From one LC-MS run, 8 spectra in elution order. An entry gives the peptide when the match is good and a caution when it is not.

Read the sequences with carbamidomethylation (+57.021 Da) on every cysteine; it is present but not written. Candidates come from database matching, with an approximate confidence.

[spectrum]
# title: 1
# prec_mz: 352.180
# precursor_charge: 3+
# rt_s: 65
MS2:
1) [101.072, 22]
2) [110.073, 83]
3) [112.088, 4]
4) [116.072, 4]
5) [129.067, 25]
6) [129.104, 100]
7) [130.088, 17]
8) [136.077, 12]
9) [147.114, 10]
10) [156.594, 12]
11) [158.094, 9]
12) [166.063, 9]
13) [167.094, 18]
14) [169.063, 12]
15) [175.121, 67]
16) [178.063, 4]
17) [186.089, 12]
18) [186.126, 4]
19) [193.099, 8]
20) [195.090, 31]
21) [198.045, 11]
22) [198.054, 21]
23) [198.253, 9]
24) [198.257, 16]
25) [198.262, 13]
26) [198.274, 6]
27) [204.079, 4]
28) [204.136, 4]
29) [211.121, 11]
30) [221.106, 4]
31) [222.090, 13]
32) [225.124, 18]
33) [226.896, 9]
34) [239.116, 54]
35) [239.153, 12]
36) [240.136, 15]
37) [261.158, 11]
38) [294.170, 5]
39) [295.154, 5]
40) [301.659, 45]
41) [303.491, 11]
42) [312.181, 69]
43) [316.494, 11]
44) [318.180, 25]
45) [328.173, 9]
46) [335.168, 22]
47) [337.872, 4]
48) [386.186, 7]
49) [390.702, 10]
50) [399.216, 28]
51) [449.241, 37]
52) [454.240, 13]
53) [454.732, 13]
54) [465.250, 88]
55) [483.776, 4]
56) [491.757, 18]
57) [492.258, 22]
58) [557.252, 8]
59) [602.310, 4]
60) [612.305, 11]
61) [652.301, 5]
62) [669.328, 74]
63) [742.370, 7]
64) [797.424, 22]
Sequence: AGQ[Deamidated]KGYHHR, 55%; alternatively AGQKGYHHR picked at isotope +1, 40%
Either deamidation, or the instrument picked a heavier isotope.
What each peak is for the leading candidate: 110.073: imm. H; 669.328: y5; 312.181: y2; 175.121: y1; 449.241: y3; 399.216: y6++; 129.067: b2; 335.168: y5++; 101.072: a2; 797.424: y6; 225.124: y3++; 136.077: imm. Y; 156.594: y2++; 612.305: y4; 390.702: y6-NH3++; 158.094: y1-NH3; 294.170: y2-H2O; 295.154: y2-NH3; 652.301: y5-NH3; 186.126: int KG; 112.088: imm. R-NH3

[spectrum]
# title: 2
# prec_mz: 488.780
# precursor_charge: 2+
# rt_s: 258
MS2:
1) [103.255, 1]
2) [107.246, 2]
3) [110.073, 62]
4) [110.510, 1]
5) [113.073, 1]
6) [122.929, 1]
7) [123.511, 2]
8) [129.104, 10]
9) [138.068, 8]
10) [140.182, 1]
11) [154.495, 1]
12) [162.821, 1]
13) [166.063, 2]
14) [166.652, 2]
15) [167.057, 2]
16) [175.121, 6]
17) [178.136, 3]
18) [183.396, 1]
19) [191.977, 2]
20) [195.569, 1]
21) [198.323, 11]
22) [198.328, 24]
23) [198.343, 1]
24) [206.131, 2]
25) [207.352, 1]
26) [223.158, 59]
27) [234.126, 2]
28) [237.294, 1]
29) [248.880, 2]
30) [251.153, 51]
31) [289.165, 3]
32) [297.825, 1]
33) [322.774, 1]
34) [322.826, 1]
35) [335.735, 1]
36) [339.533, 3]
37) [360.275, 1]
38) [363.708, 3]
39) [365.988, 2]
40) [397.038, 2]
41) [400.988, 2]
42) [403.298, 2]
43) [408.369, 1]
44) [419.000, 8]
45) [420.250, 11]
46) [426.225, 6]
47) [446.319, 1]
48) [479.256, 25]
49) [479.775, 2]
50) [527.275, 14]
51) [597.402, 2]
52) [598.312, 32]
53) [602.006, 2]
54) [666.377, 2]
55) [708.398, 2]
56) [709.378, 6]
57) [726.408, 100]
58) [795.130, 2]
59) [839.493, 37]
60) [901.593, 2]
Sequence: HLKATHGGR, 99%
What each peak is: 726.408: y7; 110.073: imm. H; 223.158: a2; 251.153: b2; 839.493: y8; 598.312: y6; 527.275: y5; 420.250: y8++; 709.378: y7-NH3; 175.121: y1; 426.225: y4; 289.165: y3; 363.708: y7++; 479.775: p-H2O++; 708.398: y7-H2O

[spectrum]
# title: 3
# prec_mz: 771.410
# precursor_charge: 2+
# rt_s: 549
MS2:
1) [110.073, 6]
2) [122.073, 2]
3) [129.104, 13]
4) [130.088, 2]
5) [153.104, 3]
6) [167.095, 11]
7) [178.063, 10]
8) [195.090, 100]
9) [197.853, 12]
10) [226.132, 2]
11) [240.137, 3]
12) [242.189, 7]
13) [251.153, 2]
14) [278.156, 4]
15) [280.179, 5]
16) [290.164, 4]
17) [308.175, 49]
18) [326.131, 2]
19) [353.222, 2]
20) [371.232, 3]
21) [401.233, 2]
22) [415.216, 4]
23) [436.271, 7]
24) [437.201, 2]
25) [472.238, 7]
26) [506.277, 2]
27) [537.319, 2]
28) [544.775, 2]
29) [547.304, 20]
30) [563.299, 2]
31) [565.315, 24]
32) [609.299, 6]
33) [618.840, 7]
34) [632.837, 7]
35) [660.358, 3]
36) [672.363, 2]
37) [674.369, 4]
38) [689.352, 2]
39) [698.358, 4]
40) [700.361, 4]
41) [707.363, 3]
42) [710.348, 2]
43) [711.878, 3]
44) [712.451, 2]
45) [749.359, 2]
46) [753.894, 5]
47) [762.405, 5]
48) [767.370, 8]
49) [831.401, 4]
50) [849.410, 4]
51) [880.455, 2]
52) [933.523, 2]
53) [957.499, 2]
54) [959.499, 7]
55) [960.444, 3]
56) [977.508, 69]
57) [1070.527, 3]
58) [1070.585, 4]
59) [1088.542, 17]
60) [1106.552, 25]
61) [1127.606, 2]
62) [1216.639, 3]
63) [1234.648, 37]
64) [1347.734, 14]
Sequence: GHIKEPLGTHGHMK, 99%
What each peak is: 195.090: b2; 977.508: y9; 308.175: b3; 1234.648: y11; 1106.552: y10; 565.315: b5; 547.304: b5-H2O; 1088.542: y10-H2O; 1347.734: y12; 129.104: y1-H2O; 167.095: a2; 767.370: y7; 472.238: y4; 242.189: int IK; 959.499: y9-H2O; 632.837: b12++; 436.271: b4; 609.299: y5; 110.073: imm. H; 762.405: p-H2O++; 280.179: a3; 415.216: y3; 698.358: b13++; 290.164: b3-H2O; 674.369: y12++; 278.156: y2; 1070.585: b10; 1216.639: y11-H2O; 371.232: int IKE; 506.277: int PLGTH; 880.455: y8; 710.348: y6; 130.088: y1-NH3; 933.523: b9; 251.153: int HI; 353.222: int IKE-H2O; 537.319: a5; 689.352: b13-H2O++; 749.359: y7-H2O; 563.299: int PLGTHG; 326.131: int GHM; 1127.606: b11; 544.775: y10-H2O++

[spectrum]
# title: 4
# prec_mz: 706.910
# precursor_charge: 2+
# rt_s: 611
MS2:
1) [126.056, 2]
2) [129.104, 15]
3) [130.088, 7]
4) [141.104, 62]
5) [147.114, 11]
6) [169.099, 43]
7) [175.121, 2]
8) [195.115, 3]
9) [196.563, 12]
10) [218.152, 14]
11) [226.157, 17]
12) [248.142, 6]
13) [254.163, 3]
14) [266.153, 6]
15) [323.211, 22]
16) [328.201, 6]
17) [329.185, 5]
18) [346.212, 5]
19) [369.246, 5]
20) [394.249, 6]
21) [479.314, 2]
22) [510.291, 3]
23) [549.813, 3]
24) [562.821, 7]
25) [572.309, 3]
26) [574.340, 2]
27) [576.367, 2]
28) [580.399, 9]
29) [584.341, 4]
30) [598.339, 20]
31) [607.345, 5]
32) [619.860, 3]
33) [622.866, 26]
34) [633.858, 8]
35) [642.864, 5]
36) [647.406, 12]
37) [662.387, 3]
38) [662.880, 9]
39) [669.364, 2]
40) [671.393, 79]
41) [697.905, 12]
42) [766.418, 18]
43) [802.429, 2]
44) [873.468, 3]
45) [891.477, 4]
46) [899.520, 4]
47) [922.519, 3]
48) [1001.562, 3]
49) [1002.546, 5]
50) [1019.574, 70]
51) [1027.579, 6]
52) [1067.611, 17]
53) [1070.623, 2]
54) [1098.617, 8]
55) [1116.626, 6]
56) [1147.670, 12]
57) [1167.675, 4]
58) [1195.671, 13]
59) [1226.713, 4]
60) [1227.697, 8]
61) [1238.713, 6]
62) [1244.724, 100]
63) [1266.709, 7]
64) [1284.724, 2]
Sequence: APPKPRPPPEQAK, 99%
What each peak is: 1244.724: y11; 671.393: y12++; 1019.574: y9; 141.104: a2; 169.099: b2; 622.866: y11++; 323.211: int PPK; 598.339: b11++; 766.418: y7; 226.157: int PK; 1067.611: b10; 129.104: y1-H2O; 218.152: y2; 1195.671: b11; 647.406: b6; 1147.670: y10; 697.905: p-H2O++; 147.114: y1; 662.880: y12-NH3++; 633.858: b12++; 1227.697: y11-NH3; 1266.709: b12; 130.088: y1-NH3; 248.142: b3-H2O; 394.249: b4; 328.201: y3-H2O; 1238.713: a12; 266.153: b3; 346.212: y3; 329.185: y3-NH3; 1002.546: y9-NH3; 1167.675: a11; 1226.713: y11-H2O; 662.387: y12-H2O++; 1001.562: y9-H2O; 510.291: y9++; 922.519: y8; 195.115: int PP; 572.309: y5; 254.163: int PR; 669.364: y6; 479.314: int PKPR; 574.340: y10++; 576.367: int PPKPR

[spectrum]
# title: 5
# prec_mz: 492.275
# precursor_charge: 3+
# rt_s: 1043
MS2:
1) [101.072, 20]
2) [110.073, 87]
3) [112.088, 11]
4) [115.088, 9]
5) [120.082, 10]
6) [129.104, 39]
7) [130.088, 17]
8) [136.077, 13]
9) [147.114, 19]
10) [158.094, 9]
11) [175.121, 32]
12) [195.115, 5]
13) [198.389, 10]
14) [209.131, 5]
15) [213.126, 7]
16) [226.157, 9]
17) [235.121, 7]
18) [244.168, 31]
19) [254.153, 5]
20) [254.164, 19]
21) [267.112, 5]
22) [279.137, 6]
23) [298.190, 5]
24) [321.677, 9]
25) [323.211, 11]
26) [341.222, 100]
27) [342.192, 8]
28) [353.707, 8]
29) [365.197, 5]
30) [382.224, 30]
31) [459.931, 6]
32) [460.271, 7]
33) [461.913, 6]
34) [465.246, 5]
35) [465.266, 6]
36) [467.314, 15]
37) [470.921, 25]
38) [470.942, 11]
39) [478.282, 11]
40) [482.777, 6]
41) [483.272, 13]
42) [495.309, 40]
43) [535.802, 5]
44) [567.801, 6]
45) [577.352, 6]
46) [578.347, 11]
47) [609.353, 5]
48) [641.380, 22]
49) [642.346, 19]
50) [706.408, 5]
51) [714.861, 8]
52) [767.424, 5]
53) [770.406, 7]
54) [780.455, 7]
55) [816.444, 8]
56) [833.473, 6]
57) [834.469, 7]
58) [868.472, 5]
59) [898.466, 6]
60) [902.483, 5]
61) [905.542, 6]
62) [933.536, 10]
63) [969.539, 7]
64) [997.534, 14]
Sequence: RPQLM[Oxidation]QQVHPPK, 99%
What each peak is: 341.222: y3; 110.073: imm. H; 495.309: b4; 129.104: y1-H2O; 244.168: y2; 382.224: b3; 101.072: imm. Q; 642.346: b5; 147.114: y1; 254.164: b2; 130.088: y1-NH3; 467.314: a4; 997.534: b8; 323.211: y3-H2O; 478.282: y4; 470.942: p-CH4SO+++; 578.347: b5-CH4SO; 112.088: imm. R-NH3; 933.536: b8-CH4SO; 226.157: y2-H2O; 321.677: b5++; 816.444: y7-NH3; 235.121: int HP; 770.406: b6; 460.271: y4-H2O; 969.539: a8; 834.469: b7-CH4SO; 898.466: b7; 577.352: y5; 567.801: b9++; 833.473: y7; 706.408: b6-CH4SO; 195.115: int PP; 365.197: b3-NH3

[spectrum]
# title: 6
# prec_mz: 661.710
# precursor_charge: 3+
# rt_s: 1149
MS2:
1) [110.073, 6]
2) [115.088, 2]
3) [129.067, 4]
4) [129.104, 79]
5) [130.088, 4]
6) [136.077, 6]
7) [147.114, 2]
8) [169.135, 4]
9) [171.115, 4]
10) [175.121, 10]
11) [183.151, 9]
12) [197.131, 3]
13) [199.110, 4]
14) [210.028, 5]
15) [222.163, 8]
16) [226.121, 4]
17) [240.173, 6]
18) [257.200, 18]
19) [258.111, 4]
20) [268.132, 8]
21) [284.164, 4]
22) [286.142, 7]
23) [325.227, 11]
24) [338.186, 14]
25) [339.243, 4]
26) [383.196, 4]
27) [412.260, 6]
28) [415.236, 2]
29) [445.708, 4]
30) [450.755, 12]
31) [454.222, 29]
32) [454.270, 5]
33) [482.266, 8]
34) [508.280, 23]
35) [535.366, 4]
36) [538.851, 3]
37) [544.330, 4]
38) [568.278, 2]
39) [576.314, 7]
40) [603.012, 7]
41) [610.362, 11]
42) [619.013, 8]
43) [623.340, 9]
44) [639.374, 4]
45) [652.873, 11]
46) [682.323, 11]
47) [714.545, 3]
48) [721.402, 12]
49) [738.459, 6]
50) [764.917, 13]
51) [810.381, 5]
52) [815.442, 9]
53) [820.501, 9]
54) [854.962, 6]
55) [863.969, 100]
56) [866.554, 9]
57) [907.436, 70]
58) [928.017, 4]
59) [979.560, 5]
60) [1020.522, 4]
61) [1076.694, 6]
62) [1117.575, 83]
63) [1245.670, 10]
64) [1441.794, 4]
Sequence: KKPTSPVKPIPQNTEYR, 99%
What each peak is: 863.969: y15++; 1117.575: y9; 129.104: b2++; 907.436: y7; 454.222: y7++; 257.200: b2; 338.186: y2; 764.917: y13++; 721.402: y12++; 682.323: y5; 610.362: int PTSPVK; 325.227: int PVK; 1245.670: y10; 175.121: y1; 815.442: y14++; 623.340: y10++; 866.554: b8; 268.132: int PTS-H2O; 482.266: int PTSPV; 619.013: y16+++; 576.314: y15+++; 286.142: int PTS; 240.173: b2-NH3; 412.260: int SPVK; 738.459: b7; 1076.694: b10; 136.077: imm. Y; 854.962: y15-H2O++; 810.381: y6; 284.164: int SPV; 445.708: y7-NH3++; 928.017: y16++; 535.366: int PVKPI; 199.110: int PT; 1441.794: y12; 226.121: int PQ; 169.135: int PV-CO; 1020.522: y8; 339.243: int KPI; 171.115: int PT-CO; 383.196: int PTSP; 197.131: int PV; 538.851: b10++; 568.278: y4

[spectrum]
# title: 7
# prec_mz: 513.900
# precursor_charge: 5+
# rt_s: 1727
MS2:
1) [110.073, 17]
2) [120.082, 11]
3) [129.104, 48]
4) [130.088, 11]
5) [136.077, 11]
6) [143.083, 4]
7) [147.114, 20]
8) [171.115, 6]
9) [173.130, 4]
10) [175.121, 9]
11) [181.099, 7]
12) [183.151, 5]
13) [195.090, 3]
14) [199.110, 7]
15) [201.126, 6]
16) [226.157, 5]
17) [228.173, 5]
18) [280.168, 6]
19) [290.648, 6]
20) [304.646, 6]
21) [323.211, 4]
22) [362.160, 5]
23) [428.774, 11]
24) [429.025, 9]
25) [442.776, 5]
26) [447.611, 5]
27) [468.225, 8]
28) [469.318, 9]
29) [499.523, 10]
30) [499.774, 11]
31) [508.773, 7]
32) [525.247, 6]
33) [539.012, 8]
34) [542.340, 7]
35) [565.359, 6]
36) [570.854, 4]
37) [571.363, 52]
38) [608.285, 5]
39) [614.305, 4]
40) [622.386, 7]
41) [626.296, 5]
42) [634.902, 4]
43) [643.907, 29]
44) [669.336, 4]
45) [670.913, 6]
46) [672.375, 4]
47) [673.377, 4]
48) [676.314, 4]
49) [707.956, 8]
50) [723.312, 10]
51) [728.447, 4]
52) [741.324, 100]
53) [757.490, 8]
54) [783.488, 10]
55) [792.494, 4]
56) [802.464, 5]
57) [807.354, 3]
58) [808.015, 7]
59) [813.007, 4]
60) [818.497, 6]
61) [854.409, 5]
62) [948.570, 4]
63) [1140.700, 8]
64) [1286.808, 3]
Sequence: [Gln->pyro-Glu]-QRAEGTDIPTVKPLKPRPEPPKK, 99%
What each peak is: 741.324: b7; 571.363: y15+++; 129.104: y1-H2O; 643.907: y11++; 147.114: y1; 130.088: y1-NH3; 723.312: b7-H2O; 469.318: y4; 707.956: y12++; 757.490: y13++; 468.225: b4; 539.012: y14+++; 808.015: y14++; 199.110: int PT; 181.099: int PT-H2O; 171.115: int PT-CO; 201.126: int TV; 525.247: b5; 304.646: b6-H2O++; 854.409: b8; 608.285: b6-H2O; 362.160: b7-H2O++; 626.296: b6; 226.157: int KP; 228.173: int VK; 948.570: y8; 634.902: y11-H2O++; 173.130: int TV-CO; 323.211: int PPK; 1286.808: y11

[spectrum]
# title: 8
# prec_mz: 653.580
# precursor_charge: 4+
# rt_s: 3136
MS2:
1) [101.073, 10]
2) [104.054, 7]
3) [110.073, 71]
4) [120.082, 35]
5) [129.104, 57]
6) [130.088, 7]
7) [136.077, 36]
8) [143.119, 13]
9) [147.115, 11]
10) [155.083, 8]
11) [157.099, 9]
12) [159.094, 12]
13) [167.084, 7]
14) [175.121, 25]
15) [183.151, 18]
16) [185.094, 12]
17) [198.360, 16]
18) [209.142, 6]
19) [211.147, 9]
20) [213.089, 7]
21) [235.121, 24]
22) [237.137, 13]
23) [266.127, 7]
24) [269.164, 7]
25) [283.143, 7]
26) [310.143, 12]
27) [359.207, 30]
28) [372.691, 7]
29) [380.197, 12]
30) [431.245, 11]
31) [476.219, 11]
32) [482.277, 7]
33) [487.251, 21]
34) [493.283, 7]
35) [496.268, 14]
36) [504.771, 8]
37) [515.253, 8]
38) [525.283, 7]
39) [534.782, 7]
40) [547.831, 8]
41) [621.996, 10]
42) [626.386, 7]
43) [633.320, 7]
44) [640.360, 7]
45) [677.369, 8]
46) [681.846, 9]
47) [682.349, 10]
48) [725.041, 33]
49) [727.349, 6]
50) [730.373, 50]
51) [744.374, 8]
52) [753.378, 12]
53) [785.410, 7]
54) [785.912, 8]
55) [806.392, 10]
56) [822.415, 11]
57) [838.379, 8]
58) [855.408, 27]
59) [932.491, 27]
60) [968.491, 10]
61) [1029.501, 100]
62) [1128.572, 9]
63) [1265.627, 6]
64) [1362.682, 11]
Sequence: YPTNPPGQLPSPPHVPSYWHPSR, 99%
What each peak is: 1029.501: y8; 110.073: imm. H; 730.373: y12++; 136.077: imm. Y; 359.207: y3; 855.408: b8; 175.121: y1; 235.121: int PH; 487.251: y12+++; 183.151: int LP-CO; 496.268: y4; 237.137: int HV; 380.197: int PPGQ; 159.094: imm. W; 185.094: int PS; 476.219: b4; 1362.682: y11; 822.415: y14++; 431.245: int PPHV; 101.073: imm. Q; 968.491: b9; 682.349: y5; 211.147: int LP; 1128.572: y9; 681.846: y11++; 157.099: int PS-CO; 838.379: b8-NH3; 515.253: y8++; 155.083: int PG; 283.143: int PGQ; 167.084: int PS-H2O; 493.283: int PPGQL; 633.320: y10++; 727.349: b7; 209.142: int HV-CO; 1265.627: y10

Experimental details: The sample derives from Homo sapiens. The sample: strain: HEK293; material: cells; fraction: 04. Enzymatic digestion was performed using trypsin. Method used for fragmentation: HCD.